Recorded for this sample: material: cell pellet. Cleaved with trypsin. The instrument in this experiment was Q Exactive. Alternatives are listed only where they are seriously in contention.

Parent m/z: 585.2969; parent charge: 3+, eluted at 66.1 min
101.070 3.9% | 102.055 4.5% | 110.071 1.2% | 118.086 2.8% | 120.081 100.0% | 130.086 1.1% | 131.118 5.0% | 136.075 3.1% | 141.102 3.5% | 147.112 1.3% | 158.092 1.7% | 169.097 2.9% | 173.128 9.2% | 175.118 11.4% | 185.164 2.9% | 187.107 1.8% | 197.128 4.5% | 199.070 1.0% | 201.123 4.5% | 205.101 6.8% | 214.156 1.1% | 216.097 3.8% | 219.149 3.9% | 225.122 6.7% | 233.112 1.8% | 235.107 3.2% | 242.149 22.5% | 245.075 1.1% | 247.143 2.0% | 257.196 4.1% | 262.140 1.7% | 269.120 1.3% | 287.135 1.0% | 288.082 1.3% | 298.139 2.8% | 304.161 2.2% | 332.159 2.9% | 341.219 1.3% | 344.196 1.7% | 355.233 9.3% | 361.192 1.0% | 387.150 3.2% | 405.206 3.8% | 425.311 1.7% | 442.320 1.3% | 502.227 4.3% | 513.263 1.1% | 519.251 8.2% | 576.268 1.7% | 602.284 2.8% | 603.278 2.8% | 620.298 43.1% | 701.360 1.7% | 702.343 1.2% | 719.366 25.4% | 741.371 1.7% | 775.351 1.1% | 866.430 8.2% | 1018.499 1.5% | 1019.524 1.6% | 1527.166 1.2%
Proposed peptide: IQIVGDDFFVTNTER (secure, 99%)
PTMs: none
Monoisotopic mass: 1752.8683 Da
Mass error: +0.3 ppm
Cleavages seen: 10 of 14
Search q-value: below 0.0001
Observed mass: 1752.869 Da
Residues the ladder does not order: I1-Q2, V4-D7
Ion assignments:
y1	175.118
y2	304.161
y3	405.206
y4	519.251
y5	620.298
y6	719.366
y7	866.430
b2	242.149
b3	355.233
b7	741.371
y1-17	158.092
y2-17	287.135
y4-17	502.227
y5-18	602.284
y6-18	701.360
y6-17	702.343
b2-17	225.122
a2	214.156
int. VT-28	173.128
int. VT	201.123
int. TN	216.097
int. FV-28	219.149
int. FV	247.143
int. GDD	288.082
int. QIV	341.219
int. VGDD	387.150
Imm-Q	101.070
Imm-E	102.055
Imm-F	120.081